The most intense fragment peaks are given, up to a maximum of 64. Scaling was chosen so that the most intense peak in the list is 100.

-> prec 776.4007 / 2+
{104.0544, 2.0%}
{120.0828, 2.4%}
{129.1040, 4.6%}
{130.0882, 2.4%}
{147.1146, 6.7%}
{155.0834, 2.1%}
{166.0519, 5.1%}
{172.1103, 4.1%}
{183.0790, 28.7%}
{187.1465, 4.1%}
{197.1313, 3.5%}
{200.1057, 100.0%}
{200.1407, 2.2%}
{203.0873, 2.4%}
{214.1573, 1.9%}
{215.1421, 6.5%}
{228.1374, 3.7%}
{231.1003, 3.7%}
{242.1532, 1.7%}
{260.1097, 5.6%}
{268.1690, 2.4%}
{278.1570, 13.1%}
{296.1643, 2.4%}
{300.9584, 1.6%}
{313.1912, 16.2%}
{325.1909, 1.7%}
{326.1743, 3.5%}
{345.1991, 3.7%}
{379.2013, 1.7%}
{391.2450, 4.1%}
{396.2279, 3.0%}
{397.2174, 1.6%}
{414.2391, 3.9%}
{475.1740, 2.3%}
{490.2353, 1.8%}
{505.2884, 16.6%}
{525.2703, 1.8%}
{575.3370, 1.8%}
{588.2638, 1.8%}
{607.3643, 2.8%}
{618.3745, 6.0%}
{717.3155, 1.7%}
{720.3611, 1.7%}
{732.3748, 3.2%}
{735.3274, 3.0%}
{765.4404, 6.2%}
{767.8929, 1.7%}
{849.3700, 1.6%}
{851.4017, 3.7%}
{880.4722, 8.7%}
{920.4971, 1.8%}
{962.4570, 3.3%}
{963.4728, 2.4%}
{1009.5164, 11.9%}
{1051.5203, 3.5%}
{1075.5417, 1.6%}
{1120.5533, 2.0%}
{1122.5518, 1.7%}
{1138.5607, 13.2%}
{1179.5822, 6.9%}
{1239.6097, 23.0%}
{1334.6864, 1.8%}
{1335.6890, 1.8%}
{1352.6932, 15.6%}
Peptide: AQLTEEDFINIMK, 99%
Modifications: none
Molecular formula: C68H110N16O23S
Calculated monoisotopic mass: 1550.7650 Da
Precursor error: +14.0 ppm
Explained intensity: 83%
Bond coverage: 11 of 12
Observed mass: 1550.787 Da
Order taken from the database: A1-Q2
Peak identities:
{104.0544, 2.0%} (imm. M)
{120.0828, 2.4%} (imm. F)
{129.1040, 4.6%} (y1-H2O)
{130.0882, 2.4%} (y1-NH3)
{147.1146, 6.7%} (y1)
{155.0834, 2.1%} (?)
{166.0519, 5.1%} (?)
{172.1103, 4.1%} (a2)
{183.0790, 28.7%} (b2-NH3)
{187.1465, 4.1%} (internal LT-CO)
{197.1313, 3.5%} (internal LT-H2O)
{200.1057, 100.0%} (b2)
{200.1407, 2.2%} (internal IN-CO)
{203.0873, 2.4%} (?)
{214.1573, 1.9%} (internal QL-CO)
{215.1421, 6.5%} (internal LT)
{228.1374, 3.7%} (internal IN)
{231.1003, 3.7%} (internal TE)
{242.1532, 1.7%} (internal QL)
{260.1097, 5.6%} (?)
{268.1690, 2.4%} (?)
{278.1570, 13.1%} (y2)
{296.1643, 2.4%} (b3-NH3)
{300.9584, 1.6%} (?)
{313.1912, 16.2%} (b3)
{325.1909, 1.7%} (?)
{326.1743, 3.5%} (?)
{345.1991, 3.7%} (?)
{379.2013, 1.7%} (?)
{391.2450, 4.1%} (y3)
{396.2279, 3.0%} (b4-H2O)
{397.2174, 1.6%} (b4-NH3)
{414.2391, 3.9%} (b4)
{475.1740, 2.3%} (internal TEED)
{490.2353, 1.8%} (internal DFIN)
{505.2884, 16.6%} (y4)
{525.2703, 1.8%} (b5-H2O)
{575.3370, 1.8%} (?)
{588.2638, 1.8%} (?)
{607.3643, 2.8%} (?)
{618.3745, 6.0%} (y5)
{717.3155, 1.7%} (?)
{720.3611, 1.7%} (?)
{732.3748, 3.2%} (y12-NH3^2+)
{735.3274, 3.0%} (?)
{765.4404, 6.2%} (y6)
{767.8929, 1.7%} (precursor-NH3^2+)
{849.3700, 1.6%} (?)
{851.4017, 3.7%} (?)
{880.4722, 8.7%} (y7)
{920.4971, 1.8%} (?)
{962.4570, 3.3%} (?)
{963.4728, 2.4%} (?)
{1009.5164, 11.9%} (y8)
{1051.5203, 3.5%} (?)
{1075.5417, 1.6%} (?)
{1120.5533, 2.0%} (y9-H2O)
{1122.5518, 1.7%} (?)
{1138.5607, 13.2%} (y9)
{1179.5822, 6.9%} (?)
{1239.6097, 23.0%} (y10)
{1334.6864, 1.8%} (y11-H2O)
{1335.6890, 1.8%} (y11-H2O iso1)
{1352.6932, 15.6%} (y11)
Probably co-isolated: MAGIGASIMSEISER [z=2] - 203.09 b2 | 260.11 b3 | 720.36 y6 | 851.40 y7 | 1051.52 y9 | 1179.58 y11

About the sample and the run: Sample details: material: bacterial cells; medium: meat simulation medium; time: exponential growth phase. The enzyme used for digestion was trypsin. The measurements used Q Exactive HF-X as the mass spectrometer and HCD for fragmentation.